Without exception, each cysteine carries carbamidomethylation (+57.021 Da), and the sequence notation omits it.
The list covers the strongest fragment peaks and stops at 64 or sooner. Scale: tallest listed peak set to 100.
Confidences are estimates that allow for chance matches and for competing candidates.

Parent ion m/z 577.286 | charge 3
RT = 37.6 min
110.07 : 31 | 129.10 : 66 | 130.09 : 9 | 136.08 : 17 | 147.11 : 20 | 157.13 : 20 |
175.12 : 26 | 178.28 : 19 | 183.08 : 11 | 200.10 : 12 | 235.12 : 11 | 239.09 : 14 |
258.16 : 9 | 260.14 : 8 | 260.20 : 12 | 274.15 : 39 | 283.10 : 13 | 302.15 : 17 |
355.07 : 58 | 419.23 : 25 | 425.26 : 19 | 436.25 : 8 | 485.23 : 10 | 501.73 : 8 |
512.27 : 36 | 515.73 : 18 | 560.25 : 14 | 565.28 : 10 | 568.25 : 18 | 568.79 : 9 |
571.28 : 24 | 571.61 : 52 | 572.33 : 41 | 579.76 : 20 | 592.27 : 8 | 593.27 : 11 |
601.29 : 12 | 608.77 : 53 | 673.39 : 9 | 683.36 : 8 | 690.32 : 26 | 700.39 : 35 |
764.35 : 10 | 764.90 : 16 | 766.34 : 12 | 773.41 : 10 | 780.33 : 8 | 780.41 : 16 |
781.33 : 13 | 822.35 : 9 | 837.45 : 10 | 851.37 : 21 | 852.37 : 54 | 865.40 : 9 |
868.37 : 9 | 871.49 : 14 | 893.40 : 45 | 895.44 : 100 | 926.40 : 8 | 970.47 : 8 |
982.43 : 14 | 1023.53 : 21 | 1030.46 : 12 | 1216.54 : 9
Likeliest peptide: ETVRDYEHQFHLR
Conf.: 99%
Modified residues: none
Intensity explained: 32%
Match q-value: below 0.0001
Protein: Rab GTPase-binding effector protein 1 (RABEP1, Q15276)
Protein's organism: Homo sapiens
Stretches of unproven order: E1-D5, H11-L12
Assignments:
571.61	precursor-NH3^3
893.40	b7
572.33	y4
700.39	y5
110.07	imm H
175.12	y1
419.23	y6^2
571.28	precursor-H2O^3
579.76	b9^2
425.26	y3
515.73	b8^2
136.08	imm Y
1030.46	b8
601.29	b5
764.35	b6
565.28	y8^2
837.45	y6
865.40	a7
683.36	y5-NH3

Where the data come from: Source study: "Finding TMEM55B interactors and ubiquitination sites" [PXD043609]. Sample from Homo sapiens. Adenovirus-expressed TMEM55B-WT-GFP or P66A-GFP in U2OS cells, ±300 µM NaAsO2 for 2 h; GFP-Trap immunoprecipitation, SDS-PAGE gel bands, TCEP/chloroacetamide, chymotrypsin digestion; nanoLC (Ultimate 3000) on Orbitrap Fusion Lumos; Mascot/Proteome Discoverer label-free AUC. Conditions of this sample: strain: U2OS; material: cells; genotype: overexpression of TMEM55B-GFP; extract: GFP immunoprecipitation, gel bands. MS/MS on Orbitrap Fusion Lumos, fragmentation by HCD.